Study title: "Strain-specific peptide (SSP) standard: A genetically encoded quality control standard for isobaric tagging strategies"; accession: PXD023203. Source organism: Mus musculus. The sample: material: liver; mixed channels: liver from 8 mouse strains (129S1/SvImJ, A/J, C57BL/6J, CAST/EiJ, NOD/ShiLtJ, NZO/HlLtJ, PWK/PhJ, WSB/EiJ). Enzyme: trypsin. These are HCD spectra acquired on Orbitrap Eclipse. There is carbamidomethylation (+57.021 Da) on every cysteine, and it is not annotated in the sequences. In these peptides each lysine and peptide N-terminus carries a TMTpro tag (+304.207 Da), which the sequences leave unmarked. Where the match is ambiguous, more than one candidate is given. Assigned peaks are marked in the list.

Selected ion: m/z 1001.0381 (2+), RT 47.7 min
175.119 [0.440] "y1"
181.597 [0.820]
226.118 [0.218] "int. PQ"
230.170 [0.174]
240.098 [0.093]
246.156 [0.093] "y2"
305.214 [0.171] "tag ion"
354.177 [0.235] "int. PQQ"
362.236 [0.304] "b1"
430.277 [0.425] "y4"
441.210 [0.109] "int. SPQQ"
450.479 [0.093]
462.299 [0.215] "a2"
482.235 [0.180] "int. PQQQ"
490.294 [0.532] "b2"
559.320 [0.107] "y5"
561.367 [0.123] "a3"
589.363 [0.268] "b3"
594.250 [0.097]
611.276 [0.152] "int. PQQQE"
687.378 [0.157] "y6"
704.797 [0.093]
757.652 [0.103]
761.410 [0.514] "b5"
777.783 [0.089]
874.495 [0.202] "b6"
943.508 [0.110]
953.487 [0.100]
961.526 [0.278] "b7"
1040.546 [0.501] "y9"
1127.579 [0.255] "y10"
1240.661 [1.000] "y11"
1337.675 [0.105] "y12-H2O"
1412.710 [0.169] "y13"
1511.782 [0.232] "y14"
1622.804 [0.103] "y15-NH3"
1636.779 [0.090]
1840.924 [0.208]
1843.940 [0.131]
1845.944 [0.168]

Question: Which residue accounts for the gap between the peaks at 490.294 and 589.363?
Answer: A gap of 99.069 fits valine (V), residue mass 99.068.

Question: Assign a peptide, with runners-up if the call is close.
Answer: GQVGDLSPQQQEALAR 99%

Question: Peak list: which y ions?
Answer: y1, y2, y4, y5, y6, y9, y10, y11, y13 and y14.

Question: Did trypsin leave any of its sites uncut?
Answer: No missed cleavages.

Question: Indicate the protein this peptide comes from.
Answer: SEC14-like protein 4 (Sec14l4, Q8R0F9), residues 3 to 18.